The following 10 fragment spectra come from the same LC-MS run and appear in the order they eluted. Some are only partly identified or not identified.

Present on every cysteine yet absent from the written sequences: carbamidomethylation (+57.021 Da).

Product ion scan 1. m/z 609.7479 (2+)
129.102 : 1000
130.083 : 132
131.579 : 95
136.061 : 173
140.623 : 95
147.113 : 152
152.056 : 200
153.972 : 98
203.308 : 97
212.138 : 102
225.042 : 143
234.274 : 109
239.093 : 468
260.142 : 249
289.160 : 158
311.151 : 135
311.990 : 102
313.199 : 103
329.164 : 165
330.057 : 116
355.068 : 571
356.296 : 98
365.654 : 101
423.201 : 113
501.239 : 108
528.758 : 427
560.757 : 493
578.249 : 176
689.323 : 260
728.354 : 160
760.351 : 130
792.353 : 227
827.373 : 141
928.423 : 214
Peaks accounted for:
147.11  y1+
792.35  y7+
260.14  b2+
129.10  y1-H2O+
728.35  y7-CH4SO+
329.16  b3-H3PO4+
827.37  b8-H3PO4+
560.76  p-H3PO4++
Candidates:
1. KMS[+79.9663]PTGNEM[+15.9949]K 90%

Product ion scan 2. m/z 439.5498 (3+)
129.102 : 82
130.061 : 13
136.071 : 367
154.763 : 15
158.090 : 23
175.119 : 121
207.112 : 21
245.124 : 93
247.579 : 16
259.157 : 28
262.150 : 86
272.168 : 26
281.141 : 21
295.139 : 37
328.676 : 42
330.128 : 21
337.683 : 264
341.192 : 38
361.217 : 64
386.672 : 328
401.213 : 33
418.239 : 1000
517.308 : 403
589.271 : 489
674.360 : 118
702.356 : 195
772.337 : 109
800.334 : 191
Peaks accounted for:
175.12  y1+
262.15  y2+
361.22  y3+
418.24  y4+
517.31  y5+
259.16  y5++
800.33  b6+
158.09  y1-NH3+
245.12  y2-NH3+
401.21  y4-NH3+
589.27  b5-H3PO4+
295.14  b5-H3PO4++
702.36  b6-H3PO4+
207.11  a2+
772.34  a6+
Candidates:
1. YARS[+79.9663]EIVGVSR 99%

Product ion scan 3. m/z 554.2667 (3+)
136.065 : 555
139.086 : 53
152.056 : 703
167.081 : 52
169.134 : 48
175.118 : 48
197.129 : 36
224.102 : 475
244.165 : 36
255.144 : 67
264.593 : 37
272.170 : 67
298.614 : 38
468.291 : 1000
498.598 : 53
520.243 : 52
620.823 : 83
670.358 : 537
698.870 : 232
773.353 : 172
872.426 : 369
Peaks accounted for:
175.12  y1+
272.17  y2+
468.29  y4+
620.82  y10++
670.36  y11++
698.87  y12++
498.60  y13+++
255.14  y2-NH3+
167.08  b2-H3PO4+
224.10  b3-H3PO4+
169.13  int(PV-CO)
197.13  int(PV)
Candidates:
1. S[+79.9663]PGVFRPEQDPVPR 90%

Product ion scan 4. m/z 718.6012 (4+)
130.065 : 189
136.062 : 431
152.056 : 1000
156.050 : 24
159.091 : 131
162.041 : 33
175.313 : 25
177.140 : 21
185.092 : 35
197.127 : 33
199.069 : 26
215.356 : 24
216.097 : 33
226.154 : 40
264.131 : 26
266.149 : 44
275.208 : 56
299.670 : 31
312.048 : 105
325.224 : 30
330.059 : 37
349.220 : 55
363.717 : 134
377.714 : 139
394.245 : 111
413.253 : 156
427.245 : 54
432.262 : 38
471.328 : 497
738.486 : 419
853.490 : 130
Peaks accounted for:
275.21  y2+
471.33  y4+
738.49  y7+
226.15  b2+
394.25  b4+
377.71  b8-H3PO4++
853.49  b9-H3PO4+
427.25  b9-H3PO4++
266.15  int(PPA)
325.22  int(PVK)
159.09  W immonium
Candidates:
1. KPPAPPS[+79.9663]PVQSQSPSTNWS[+79.9663]PAVPVKK 35%
2. KPPAPPS[+79.9663]PVQSQS[+79.9663]PSTNWSPAVPVKK 30%
3. KPPAPPS[+79.9663]PVQSQSPS[+79.9663]TNWSPAVPVKK 5%

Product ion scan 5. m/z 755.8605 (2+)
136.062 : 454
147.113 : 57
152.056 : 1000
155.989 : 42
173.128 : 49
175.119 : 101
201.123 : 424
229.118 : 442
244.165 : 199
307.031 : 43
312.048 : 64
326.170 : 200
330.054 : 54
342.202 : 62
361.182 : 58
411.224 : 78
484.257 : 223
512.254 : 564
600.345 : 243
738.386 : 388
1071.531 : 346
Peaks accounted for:
175.12  y1+
600.35  y5+
229.12  b2+
342.20  b3+
1071.53  y10-H3PO4+
411.22  b4-H2O+
201.12  a2+
Candidates:
1. DLISLDS[+79.9663]SPAKER 35%
2. DLIS[+79.9663]LDSSPAKER 25%
3. DLISLDSS[+79.9663]PAKER 25%

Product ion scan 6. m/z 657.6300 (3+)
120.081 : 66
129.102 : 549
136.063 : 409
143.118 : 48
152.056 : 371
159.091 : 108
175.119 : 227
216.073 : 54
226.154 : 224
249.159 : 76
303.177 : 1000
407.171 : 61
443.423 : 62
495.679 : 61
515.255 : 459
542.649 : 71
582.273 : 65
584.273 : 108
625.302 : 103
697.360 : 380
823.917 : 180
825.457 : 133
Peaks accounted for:
175.12  y1+
303.18  y2+
515.26  y4+
226.15  b2+
584.27  y5-H3PO4+
697.36  y6-H3PO4+
825.46  y7-H3PO4+
159.09  W immonium
Candidates:
1. KPSGS[+79.9663]PDLWKLS[+79.9663]PDQR 55%
2. KPS[+79.9663]GSPDLWKLS[+79.9663]PDQR 35%

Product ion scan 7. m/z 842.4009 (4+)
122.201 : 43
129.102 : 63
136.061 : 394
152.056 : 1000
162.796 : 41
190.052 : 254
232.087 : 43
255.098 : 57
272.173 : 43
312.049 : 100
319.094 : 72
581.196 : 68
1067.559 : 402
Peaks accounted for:
190.05  b1+
319.09  b2+
581.20  b4+
129.10  y1-H2O+
1067.56  y22-H3PO4++
255.10  b2-CH4SO+
Candidates:
1. [+42.0106]-M[+15.9949]EFDLGAALEPTSQKPGVGAGHGGDPKLS[+79.9663]PHK 55%

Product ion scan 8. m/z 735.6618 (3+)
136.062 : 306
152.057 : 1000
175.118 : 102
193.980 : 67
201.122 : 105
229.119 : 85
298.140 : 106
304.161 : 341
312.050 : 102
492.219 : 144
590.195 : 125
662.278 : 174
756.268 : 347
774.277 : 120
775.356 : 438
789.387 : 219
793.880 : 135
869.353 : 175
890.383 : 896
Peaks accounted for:
175.12  y1+
304.16  y2+
662.28  y5+
775.36  y6+
890.38  y7+
590.20  b5+
774.28  b7+
492.22  b5-H3PO4+
756.27  b7-H2O+
789.39  b8-H3PO4+
869.35  b8-H2O+
201.12  int(SI)
229.12  int(LD)
Candidates:
1. HAVS[+79.9663]DPSILDSLDLNEDER 90%

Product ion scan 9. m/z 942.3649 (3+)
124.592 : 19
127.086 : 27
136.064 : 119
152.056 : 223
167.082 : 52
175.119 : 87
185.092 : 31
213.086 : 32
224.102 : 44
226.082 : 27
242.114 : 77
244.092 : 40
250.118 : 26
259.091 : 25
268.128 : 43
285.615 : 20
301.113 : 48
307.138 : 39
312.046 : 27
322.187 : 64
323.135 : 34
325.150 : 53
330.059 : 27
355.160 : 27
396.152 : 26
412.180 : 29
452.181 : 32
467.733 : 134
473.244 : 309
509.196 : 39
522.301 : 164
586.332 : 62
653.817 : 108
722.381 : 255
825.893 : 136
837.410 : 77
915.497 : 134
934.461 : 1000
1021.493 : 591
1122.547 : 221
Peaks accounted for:
175.12  y1+
322.19  y2+
522.30  y4+
722.38  y6+
837.41  y7+
934.46  y8+
467.73  y8++
1021.49  y9+
1122.55  y10+
653.82  y12++
323.14  b3-NH3+
452.18  b4-NH3+
509.20  b5-NH3+
167.08  int(PS-H2O)
185.09  int(PS)
213.09  int(PD)
224.10  int(GPS-H2O)
226.08  int(NE-H2O)
242.11  int(GPS)
244.09  int(NE)
259.09  int(EE)
301.11  int(NEG)
Candidates:
1. QPNEGS[+79.9663]SS[+79.9663]QEEEGPSTSPDAESLFR 30%
2. QPNEGS[+79.9663]S[+79.9663]SQEEEGPSTSPDAESLFR 25%
3. QPNEGSS[+79.9663]S[+79.9663]QEEEGPSTSPDAESLFR 25%

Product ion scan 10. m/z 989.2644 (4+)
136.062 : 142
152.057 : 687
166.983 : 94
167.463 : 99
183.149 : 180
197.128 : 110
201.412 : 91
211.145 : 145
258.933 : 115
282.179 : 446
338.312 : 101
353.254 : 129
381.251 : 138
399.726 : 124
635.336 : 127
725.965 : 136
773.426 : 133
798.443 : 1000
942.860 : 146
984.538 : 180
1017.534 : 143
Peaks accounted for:
798.44  y8+
399.73  y8++
1017.53  y27+++
197.13  b2+
381.25  b4+
353.25  a4+
282.18  int(PLA)
Candidates:
1. VPLAPITDPQQLQLS[+79.9663]PLKGLSLVDKENT[+79.9663]PPALSGTR 30%
2. VPLAPITDPQQLQLS[+79.9663]PLKGLS[+79.9663]LVDKENTPPALSGTR 10%
3. VPLAPITDPQQLQLSPLKGLS[+79.9663]LVDKENT[+79.9663]PPALSGTR 5%
4. VPLAPIT[+79.9663]DPQQLQLS[+79.9663]PLKGLSLVDKENTPPALSGTR 5%

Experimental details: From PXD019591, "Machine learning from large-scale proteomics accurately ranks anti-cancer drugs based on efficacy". The analysed material came from Homo sapiens. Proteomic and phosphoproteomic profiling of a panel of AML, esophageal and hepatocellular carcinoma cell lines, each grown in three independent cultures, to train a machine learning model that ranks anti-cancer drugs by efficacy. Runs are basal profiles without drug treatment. Recorded for this sample: material: cancer cell line. Protease used: trypsin. What were the spectra measured on? Q Exactive Plus.